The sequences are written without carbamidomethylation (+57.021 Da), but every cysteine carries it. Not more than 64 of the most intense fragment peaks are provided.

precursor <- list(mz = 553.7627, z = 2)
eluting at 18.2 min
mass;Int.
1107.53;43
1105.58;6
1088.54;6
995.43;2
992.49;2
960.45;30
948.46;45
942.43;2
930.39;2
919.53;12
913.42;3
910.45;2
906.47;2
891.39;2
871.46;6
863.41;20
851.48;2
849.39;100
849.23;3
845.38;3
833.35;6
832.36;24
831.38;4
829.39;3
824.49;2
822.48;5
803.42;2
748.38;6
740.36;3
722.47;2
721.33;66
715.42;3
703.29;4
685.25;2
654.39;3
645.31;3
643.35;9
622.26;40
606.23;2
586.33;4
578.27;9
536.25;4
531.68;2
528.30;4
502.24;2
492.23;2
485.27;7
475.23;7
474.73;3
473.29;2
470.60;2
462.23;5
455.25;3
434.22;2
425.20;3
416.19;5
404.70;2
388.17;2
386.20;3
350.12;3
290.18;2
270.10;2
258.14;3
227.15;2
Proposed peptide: SAVQVCWEK
Estimated confidence: firm
Modifications: only the fixed ones; Monoisotopic mass: 1105.5226 Da; Intensity explained: 55%; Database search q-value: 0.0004; From protein: Glutamate decarboxylase (PDIGIT_LOCUS9837, A0A9W4UKU9); Measured neutral mass: 1105.511 Da; Termini: one end was not made by the enzyme; Order not shown by the fragments: S1-A2, E8-K9
Fragment matches: 849.39: y6 | 721.33: y5 | 948.46: y7 | 622.26: y4 | 832.36: y6-NH3 | 485.27: b5 | 416.19: y6-H2O^2 | 462.23: y3 | 831.38: b7 | 645.31: b6 | 258.14: b3 | 425.20: y6^2 | 386.20: b4 | 474.73: y7^2

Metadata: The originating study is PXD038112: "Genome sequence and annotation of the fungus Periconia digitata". The sample is from Periconia digitata. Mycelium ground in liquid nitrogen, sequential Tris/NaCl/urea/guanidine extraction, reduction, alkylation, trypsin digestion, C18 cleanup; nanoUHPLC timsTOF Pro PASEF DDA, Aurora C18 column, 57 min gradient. The sample: strain: Y3 (CNCM I-4278); material: mycelium. The digestion used trypsin. Run on timsTOF Pro.